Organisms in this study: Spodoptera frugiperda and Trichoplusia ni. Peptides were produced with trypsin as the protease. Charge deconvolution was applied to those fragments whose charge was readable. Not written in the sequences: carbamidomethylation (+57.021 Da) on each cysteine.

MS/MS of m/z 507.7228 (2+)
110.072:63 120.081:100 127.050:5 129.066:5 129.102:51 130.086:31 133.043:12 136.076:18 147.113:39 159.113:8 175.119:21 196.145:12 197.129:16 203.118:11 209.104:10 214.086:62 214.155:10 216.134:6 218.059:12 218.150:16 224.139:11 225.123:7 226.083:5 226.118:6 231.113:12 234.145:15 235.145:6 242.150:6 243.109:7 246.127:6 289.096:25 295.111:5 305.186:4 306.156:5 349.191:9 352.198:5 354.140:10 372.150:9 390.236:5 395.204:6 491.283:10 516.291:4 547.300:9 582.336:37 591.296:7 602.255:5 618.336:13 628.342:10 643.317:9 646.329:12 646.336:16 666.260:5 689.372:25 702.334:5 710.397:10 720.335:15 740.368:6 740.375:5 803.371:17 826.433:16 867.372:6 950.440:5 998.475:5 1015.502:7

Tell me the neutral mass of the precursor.
Take the m/z, subtract 1.00728, multiply what remains by 2, and you get 1013.431 Da.

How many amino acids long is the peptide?
Number of residues: 8.

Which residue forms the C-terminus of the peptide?
Residue: lysine (K).

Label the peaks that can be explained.
ion	m/z
y1	147.11
y2	218.15
y3	349.19
y5	591.30
y6	720.34
y7	867.37
b2	295.11
b5	666.26
y1-18	129.10
y1-17	130.09
y7-64	803.37
b2-64	231.11
b5-64	602.26
internal-ENQ-18	354.14
internal-ENQ	372.15
Imm-F	120.08

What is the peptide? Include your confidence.
FM(ox)ENQMAK
Confidence: 99%

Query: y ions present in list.
y1, y2, y3, y5, y6 and y7.